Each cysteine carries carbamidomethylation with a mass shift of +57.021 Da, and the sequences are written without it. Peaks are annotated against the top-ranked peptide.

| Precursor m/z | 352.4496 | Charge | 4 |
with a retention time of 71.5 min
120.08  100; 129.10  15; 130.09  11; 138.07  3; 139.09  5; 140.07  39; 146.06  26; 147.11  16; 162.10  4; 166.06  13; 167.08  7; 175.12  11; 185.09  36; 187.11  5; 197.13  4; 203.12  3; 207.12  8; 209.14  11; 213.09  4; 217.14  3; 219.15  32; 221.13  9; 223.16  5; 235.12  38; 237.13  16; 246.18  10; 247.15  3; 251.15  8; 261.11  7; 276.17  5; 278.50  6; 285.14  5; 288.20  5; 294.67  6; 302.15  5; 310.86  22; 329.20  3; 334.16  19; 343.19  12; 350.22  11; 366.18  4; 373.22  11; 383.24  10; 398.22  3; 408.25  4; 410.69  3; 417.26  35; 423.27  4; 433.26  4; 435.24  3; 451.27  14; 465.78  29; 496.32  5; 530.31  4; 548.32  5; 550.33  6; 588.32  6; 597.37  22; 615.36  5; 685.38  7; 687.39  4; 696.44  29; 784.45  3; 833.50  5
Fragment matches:
y1+ +K 147.11
y2+ +V 246.18
y3+ +H 383.24
y4+ +L 496.32
y5+ +T 597.37
y6+ +V 696.44
y7+ +H 833.50
y7++ 417.26
y7+++ 278.50
y8++ +P 465.78
y8+++ 310.86
y1-H2O+ 129.10
y1-NH3+ 130.09
y7-H2O++ 408.25
b2-H2O+ 213.09
int(LHV) 350.22
int(VPHV) 433.26
int(PHVT) 435.24
int(HVTL) 451.27
int(PHVTL) 548.32
int(PHVTLH) 685.38
immonium F 120.08
Assignment: ETFVPHVTLHVK
Probability: 99%
Lower-ranked matches: none in contention
PTMs: none | Molecular formula: C66H103N17O17 | Calculated monoisotopic mass: 1405.7718 Da | From protein: Zinc finger protein 292 (ZNF292, O60281) | Protein's organism: Homo sapiens | Precursor neutral mass: 1405.769 Da | Order taken from the database: E1-V4

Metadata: In terms of species, the sample is from Homo sapiens. Method-development study that tests isoelectric focusing of peptides on immobilized pH gradient (IPG) strips as a first fractionation dimension for deep shotgun proteomics of HEK293 cells. Different strip types, strip cutting schemes (e.g. 6 versus 24 pieces), peptide loads (25 µg, 250 µg, 1 mg) and elution steps were compared, with unfractionated digests as reference. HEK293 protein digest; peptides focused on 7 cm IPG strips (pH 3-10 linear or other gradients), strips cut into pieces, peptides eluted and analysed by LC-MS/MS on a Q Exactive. Experimental condition: run type: fraction series; strain: HEK293; material: cells; dose: 250 µg peptide; fraction: 06. The proteins underwent trypsin digestion. Fragmentation = HCD.